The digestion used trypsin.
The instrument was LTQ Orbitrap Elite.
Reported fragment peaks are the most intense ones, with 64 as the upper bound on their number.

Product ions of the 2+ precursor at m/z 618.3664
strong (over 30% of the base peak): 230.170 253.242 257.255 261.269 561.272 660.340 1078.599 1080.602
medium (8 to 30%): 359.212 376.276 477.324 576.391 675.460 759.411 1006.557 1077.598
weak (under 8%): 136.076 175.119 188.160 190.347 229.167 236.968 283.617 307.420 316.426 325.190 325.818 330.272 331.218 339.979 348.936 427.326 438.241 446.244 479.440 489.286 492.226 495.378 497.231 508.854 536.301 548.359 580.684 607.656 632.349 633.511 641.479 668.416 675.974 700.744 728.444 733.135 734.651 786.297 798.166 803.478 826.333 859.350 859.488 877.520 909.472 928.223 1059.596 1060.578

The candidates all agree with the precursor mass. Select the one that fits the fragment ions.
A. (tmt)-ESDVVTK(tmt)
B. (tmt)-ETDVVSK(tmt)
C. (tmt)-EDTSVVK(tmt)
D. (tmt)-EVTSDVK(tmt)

Result: A, (tmt)-ESDVVTK(tmt). For the b and y ions, the match counts are 10 for A, 3 for B, 3 for C and 3 for D.

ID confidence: 98%
Ions assigned:
230.170 whole tag
331.218 a1
359.212 b1
376.276 y1
446.244 b2
477.324 y2
561.272 b3
576.391 y3
632.349 a4
660.340 b4
675.460 y4
759.411 b5
877.520 y6